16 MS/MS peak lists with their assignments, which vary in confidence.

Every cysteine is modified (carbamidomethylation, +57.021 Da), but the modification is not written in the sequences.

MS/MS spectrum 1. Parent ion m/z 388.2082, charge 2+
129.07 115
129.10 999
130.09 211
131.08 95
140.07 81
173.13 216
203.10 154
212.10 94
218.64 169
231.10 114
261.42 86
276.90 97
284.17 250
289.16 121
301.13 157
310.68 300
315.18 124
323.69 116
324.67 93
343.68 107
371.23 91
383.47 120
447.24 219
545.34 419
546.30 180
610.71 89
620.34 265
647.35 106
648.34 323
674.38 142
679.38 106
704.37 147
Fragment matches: 284.17 y(2), 447.24 y(3), 546.30 y(4), 647.35 y(5), 704.37 y(6), 129.07 b(2), 129.10 y(1)-H2O, 130.09 y(1)-NH3, 315.18 y(5)-H2O++, 343.68 y(6)-H2O++, 212.10 b(3)-H2O
Match: AGTVYHK (95%)
Calculated monoisotopic mass: 774.4024 Da
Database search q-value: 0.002
Species: Trichoplusia ni
Precursor neutral mass: 774.402 Da

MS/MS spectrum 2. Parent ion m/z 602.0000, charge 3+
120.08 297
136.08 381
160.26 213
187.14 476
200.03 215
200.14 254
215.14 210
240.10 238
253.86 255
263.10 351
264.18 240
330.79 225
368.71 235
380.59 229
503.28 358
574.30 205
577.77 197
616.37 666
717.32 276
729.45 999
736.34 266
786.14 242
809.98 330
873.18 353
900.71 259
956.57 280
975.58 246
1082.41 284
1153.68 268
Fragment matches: 503.28 y(4), 616.37 y(5), 729.45 y(6), 956.57 y(8), 263.10 b(2), 717.32 b(7)-H2O, 120.08 imm F
Match: FDVNTSAIQVLIEQVK (90%)
Calculated monoisotopic mass: 1802.9778 Da
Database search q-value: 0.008
Species: Trichoplusia ni
Precursor neutral mass: 1802.978 Da

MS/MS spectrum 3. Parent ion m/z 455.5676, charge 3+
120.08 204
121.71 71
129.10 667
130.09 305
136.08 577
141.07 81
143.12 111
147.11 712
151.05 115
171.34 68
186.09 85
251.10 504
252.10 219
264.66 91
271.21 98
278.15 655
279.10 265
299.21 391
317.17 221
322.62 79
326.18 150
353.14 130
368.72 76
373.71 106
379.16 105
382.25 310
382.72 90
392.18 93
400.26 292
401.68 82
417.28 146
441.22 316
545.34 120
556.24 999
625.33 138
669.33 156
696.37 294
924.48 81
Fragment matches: none
Match: not identified
Precursor neutral mass: 1363.681 Da

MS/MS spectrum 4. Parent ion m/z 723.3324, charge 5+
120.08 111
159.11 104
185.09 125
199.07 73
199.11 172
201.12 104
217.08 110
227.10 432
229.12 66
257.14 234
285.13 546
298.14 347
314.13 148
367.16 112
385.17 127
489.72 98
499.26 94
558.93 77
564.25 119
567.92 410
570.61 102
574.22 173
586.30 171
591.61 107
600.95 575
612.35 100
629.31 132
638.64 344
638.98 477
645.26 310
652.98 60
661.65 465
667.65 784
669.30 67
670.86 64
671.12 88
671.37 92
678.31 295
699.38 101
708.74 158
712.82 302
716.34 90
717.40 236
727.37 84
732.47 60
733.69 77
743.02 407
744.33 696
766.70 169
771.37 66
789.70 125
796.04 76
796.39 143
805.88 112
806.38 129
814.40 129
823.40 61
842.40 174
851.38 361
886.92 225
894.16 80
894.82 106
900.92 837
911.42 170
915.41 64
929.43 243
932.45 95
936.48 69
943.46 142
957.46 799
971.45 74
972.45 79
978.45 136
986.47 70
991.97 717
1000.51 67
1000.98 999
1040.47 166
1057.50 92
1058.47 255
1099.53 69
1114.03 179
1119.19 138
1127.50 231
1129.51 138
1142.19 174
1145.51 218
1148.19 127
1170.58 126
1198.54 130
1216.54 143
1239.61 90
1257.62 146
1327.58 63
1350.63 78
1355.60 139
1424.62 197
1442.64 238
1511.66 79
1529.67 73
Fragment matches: none
Match: no confident match
Precursor neutral mass: 3611.626 Da

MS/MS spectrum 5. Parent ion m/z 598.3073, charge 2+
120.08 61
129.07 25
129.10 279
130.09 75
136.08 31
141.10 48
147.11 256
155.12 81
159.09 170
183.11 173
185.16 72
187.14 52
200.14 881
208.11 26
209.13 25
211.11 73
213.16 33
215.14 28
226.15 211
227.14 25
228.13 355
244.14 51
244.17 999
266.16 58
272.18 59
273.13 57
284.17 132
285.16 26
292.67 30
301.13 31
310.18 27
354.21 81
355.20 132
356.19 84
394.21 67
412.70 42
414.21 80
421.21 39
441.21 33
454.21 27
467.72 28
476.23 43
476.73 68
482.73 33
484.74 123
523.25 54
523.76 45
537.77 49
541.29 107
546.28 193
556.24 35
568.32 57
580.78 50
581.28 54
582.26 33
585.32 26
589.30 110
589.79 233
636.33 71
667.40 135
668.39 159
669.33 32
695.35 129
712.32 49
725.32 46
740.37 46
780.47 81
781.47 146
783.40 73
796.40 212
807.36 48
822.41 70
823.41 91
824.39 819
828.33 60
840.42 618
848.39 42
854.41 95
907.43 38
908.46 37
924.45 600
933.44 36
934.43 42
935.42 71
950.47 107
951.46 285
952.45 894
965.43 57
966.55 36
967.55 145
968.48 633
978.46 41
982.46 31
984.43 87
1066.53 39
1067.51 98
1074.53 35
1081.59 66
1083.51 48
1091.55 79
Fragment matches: none
Match: unidentified
Precursor neutral mass: 1194.600 Da

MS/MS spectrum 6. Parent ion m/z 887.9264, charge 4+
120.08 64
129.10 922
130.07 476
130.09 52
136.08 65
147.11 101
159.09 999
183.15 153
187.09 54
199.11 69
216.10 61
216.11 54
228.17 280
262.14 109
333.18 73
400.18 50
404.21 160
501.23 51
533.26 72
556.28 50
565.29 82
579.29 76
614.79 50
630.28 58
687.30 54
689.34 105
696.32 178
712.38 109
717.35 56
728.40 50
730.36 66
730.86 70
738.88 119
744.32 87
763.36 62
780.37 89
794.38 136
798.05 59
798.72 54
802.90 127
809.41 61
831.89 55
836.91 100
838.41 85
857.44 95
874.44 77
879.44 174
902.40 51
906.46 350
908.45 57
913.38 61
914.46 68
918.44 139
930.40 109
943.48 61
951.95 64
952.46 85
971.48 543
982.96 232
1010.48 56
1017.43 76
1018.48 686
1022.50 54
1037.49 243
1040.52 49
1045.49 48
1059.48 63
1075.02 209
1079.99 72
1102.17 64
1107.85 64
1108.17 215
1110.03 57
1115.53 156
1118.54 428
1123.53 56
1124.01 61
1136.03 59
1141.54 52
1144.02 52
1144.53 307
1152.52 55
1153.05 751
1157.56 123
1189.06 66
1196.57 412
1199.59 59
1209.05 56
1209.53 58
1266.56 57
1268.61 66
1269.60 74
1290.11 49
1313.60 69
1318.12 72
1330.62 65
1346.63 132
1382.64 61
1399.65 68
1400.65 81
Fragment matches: none
Match: unknown
Precursor neutral mass: 3547.676 Da

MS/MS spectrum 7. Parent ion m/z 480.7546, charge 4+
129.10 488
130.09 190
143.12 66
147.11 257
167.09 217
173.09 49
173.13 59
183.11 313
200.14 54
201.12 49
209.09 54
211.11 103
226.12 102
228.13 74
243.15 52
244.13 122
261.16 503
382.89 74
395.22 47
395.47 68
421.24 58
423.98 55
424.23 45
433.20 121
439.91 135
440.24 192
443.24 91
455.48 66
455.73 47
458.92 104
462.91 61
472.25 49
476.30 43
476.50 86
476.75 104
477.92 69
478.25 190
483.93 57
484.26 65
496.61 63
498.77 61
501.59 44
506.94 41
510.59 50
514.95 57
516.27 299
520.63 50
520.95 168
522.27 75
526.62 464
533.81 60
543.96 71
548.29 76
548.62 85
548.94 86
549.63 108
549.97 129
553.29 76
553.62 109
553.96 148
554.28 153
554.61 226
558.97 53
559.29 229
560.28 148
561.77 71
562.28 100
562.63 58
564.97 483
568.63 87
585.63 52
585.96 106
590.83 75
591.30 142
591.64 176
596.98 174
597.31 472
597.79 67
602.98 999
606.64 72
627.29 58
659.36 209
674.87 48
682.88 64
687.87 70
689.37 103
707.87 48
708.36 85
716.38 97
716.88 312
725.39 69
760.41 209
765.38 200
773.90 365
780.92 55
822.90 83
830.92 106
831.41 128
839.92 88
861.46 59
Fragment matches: none
Match: unidentified
Precursor neutral mass: 1918.989 Da

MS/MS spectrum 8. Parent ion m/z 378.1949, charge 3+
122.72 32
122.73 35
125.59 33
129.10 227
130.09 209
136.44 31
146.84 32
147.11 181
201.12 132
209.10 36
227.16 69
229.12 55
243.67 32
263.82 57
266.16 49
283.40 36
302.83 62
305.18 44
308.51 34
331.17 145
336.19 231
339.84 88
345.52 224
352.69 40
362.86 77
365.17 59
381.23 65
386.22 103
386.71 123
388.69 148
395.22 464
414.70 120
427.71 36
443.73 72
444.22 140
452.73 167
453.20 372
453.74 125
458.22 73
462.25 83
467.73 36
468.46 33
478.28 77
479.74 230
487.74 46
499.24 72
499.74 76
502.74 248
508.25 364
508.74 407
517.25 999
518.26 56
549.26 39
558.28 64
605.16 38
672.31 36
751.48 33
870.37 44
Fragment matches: 147.11 y(1), 305.18 y(3), 395.22 y(7)++, 263.82 y(7)+++, 452.73 y(8)++, 517.25 y(9)++, 229.12 b(2), 414.70 b(7)++, 458.22 b(8)++, 129.10 y(1)-H2O, 130.09 y(1)-NH3, 386.22 y(7)-H2O++, 386.71 y(7)-NH3++, 443.73 y(8)-H2O++, 444.22 y(8)-NH3++, 508.25 y(9)-H2O++, 508.74 y(9)-NH3++, 201.12 a(2)
Match: VEDGRRDSAK (90%)
Calculated monoisotopic mass: 1131.5632 Da
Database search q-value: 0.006
Species: Trichoplusia ni
Precursor neutral mass: 1131.563 Da

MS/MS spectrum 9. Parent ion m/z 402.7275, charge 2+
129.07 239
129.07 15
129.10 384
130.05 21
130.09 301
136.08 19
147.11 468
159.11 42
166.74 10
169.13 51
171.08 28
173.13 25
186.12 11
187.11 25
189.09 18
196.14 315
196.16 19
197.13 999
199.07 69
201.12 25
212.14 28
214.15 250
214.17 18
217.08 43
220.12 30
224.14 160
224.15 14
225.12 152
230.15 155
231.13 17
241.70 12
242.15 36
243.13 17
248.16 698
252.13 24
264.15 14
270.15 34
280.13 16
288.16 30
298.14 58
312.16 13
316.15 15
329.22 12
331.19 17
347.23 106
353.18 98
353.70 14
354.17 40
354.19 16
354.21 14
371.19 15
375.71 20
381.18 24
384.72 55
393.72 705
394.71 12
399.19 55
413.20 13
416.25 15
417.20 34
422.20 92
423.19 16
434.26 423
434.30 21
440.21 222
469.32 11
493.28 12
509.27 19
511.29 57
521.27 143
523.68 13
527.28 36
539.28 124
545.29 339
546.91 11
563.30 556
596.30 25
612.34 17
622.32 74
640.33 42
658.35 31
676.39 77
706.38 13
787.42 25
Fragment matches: 147.11 y(1), 248.16 y(2), 347.23 y(3), 434.26 y(4), 563.30 y(5), 676.39 y(6), 242.15 b(2), 371.19 b(3), 658.35 b(6), 129.10 y(1)-H2O, 130.09 y(1)-NH3, 230.15 y(2)-H2O, 231.13 y(2)-NH3, 329.22 y(3)-H2O, 416.25 y(4)-H2O, 545.29 y(5)-H2O, 224.14 b(2)-H2O, 225.12 b(2)-NH3, 353.18 b(3)-H2O, 354.17 b(3)-NH3, 440.21 b(4)-H2O, 539.28 b(5)-H2O, 640.33 b(6)-H2O, 214.15 a(2), 393.72 prec-H2O++, 159.11 internal SV-CO, 173.13 internal VT-CO, 187.11 internal SV, 189.09 internal ES-CO, 199.07 internal ES-H2O, 201.12 internal VT, 217.08 internal ES, 243.13 internal IE, 270.15 internal SVT-H2O, 288.16 internal SVT, 298.14 internal ESV-H2O, 316.15 internal ESV, 417.20 internal ESVT
Match: QIESVTK (98%)
Calculated monoisotopic mass: 803.4389 Da
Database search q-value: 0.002
Species: Trichoplusia ni
Precursor neutral mass: 803.440 Da

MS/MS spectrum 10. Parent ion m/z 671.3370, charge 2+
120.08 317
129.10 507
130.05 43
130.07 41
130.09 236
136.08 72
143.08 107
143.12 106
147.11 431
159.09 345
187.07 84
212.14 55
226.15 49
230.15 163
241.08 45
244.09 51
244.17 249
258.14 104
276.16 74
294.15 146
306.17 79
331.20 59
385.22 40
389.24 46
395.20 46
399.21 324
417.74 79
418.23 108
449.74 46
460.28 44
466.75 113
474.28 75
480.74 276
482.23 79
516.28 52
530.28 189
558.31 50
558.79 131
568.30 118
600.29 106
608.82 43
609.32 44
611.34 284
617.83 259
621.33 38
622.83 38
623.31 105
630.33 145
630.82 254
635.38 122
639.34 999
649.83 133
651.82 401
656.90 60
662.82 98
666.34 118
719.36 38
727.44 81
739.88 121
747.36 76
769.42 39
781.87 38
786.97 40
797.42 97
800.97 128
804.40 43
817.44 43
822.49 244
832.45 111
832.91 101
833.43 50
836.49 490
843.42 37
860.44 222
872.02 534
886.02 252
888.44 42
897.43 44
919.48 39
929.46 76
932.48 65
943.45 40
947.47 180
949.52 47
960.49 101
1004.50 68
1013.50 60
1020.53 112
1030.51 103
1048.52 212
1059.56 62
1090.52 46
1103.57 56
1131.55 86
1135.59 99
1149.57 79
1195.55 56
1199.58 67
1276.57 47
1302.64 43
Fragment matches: none
Match: unidentified
Precursor neutral mass: 1340.659 Da

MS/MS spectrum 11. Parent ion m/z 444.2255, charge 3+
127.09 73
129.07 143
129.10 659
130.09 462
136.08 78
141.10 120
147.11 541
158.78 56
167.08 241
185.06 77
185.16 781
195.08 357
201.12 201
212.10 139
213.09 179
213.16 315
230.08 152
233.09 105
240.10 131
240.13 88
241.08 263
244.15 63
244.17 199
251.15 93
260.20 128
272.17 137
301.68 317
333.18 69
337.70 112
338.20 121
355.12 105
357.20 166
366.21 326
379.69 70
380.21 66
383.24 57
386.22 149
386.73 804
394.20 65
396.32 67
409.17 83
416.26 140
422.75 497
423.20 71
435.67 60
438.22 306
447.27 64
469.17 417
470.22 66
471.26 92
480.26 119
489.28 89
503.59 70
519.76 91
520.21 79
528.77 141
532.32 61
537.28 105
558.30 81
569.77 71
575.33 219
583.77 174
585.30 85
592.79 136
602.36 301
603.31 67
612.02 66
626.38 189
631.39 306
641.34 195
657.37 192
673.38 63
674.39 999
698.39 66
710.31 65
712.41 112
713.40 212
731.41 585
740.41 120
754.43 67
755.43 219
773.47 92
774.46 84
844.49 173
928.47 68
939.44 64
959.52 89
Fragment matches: 147.11 y(1), 333.18 y(3), 489.28 y(4), 602.36 y(5), 301.68 y(5)++, 731.41 y(6), 366.21 y(6)++, 844.49 y(7), 422.75 y(7)++, 959.52 y(8), 480.26 y(8)++, 537.28 y(9)++, 592.79 b(10)++, 129.10 y(1)-H2O, 130.09 y(1)-NH3, 713.40 y(6)-H2O, 357.20 y(6)-H2O++, 528.77 y(9)-NH3++, 240.10 b(2)-H2O, 241.08 b(2)-NH3, 355.12 b(3)-NH3, 469.17 b(4)-H2O, 583.77 b(10)-H2O++, 438.22 prec-H2O+++
Match: QENDIEIRGEK (99%)
Calculated monoisotopic mass: 1329.6525 Da
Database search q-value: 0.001
Species: Trichoplusia ni
Precursor neutral mass: 1329.655 Da

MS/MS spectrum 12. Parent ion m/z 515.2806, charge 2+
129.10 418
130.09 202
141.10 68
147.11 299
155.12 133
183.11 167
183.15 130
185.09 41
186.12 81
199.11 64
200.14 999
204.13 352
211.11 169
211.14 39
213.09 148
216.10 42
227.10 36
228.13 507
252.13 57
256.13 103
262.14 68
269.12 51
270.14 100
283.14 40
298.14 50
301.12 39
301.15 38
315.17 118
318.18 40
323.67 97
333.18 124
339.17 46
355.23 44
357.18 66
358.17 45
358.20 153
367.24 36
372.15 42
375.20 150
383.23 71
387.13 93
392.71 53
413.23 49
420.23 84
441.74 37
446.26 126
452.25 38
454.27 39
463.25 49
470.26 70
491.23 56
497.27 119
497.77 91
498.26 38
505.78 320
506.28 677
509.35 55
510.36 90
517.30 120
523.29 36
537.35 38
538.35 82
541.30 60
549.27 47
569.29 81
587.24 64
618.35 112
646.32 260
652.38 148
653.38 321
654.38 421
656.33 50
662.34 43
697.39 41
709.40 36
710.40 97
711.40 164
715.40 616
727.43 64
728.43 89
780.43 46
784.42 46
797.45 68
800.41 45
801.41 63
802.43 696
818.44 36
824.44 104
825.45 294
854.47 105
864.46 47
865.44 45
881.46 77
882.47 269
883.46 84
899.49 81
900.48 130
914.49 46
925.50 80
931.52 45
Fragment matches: none
Match: no reliable match
Precursor neutral mass: 1028.547 Da

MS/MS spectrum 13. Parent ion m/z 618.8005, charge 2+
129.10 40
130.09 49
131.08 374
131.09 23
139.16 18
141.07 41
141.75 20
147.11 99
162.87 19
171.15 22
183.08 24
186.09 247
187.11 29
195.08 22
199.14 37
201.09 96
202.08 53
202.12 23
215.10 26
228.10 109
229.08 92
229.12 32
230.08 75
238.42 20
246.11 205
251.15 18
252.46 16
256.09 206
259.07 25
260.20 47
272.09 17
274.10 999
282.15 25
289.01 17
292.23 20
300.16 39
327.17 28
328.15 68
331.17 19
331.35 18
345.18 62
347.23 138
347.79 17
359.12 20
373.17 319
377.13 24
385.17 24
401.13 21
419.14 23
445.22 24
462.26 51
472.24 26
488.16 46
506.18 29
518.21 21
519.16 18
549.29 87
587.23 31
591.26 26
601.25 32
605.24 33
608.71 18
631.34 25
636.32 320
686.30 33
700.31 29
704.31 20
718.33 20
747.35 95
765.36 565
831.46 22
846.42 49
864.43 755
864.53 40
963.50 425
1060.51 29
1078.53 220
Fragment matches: none
Match: not identified
Precursor neutral mass: 1235.586 Da

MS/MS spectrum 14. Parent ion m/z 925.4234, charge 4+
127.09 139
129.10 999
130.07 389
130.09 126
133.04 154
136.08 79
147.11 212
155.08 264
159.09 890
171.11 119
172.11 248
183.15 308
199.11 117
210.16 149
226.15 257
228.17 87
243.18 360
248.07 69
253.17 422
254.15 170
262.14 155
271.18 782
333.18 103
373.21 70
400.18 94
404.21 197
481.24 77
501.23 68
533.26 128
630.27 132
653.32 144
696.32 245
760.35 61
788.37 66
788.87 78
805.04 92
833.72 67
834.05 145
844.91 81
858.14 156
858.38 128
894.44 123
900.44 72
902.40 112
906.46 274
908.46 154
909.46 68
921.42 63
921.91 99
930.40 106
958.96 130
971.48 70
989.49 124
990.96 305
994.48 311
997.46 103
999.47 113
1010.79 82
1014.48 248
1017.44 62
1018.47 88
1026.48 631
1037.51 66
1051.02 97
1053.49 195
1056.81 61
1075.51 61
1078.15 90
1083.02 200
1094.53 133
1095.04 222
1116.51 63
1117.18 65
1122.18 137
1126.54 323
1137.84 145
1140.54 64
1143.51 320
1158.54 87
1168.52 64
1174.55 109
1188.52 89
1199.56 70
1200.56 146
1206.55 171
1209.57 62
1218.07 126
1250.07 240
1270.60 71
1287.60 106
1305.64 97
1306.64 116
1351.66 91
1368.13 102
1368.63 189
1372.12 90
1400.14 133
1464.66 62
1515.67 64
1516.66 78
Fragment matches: none
Match: unknown
Precursor neutral mass: 3697.664 Da

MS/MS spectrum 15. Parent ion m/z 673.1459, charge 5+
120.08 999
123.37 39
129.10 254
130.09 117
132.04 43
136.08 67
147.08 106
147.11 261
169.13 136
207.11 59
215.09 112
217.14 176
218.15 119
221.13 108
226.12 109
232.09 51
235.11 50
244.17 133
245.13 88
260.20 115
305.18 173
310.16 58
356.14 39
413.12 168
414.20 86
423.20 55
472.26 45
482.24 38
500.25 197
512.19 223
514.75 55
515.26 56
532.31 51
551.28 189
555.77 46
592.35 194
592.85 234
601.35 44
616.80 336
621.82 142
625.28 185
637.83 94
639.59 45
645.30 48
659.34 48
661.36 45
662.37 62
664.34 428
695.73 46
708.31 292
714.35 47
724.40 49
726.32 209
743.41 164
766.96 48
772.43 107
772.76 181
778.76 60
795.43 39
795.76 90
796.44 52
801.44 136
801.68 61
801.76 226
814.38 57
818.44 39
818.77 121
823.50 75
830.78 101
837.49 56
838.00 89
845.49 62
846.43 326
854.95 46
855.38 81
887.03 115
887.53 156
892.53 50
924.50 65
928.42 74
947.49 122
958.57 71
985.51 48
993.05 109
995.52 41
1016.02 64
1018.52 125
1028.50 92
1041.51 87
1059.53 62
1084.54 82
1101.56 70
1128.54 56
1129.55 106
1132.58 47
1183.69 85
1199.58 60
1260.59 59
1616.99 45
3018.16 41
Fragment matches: none
Match: unassigned
Precursor neutral mass: 3360.693 Da

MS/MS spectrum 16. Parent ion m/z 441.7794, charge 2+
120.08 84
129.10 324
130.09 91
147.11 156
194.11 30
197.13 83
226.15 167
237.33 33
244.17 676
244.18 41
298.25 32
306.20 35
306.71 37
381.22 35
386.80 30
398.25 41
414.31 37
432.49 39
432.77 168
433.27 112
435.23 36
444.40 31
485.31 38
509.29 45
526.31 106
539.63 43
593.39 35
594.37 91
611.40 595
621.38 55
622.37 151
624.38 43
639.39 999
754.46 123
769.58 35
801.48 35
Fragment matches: 147.11 y(1), 244.17 y(2), 485.31 y(5), 398.25 b(3), 526.31 b(5), 639.39 b(6), 129.10 y(1)-H2O, 130.09 y(1)-NH3, 226.15 y(2)-H2O, 624.38 y(6)-NH3, 381.22 b(3)-NH3, 509.29 b(5)-NH3, 621.38 b(6)-H2O, 622.37 b(6)-NH3, 611.40 a(6), 432.77 prec-H2O++, 433.27 prec-NH3++
Match: QLRAGLPK (75%)
Precursor neutral mass: 881.544 Da

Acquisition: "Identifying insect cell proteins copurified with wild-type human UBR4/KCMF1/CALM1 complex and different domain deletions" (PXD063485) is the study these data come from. Organism(s): Trichoplusia ni. Sample conditions: strain: High Five cells; material: purified recombinant human UBR4/KCMF1/CALM1 complex with copurified insect proteins; extract: HisTrap affinity and size-exclusion purification. Proteolysis: trypsin. Fragment spectra were generated by HCD and measured on Orbitrap Exploris 480.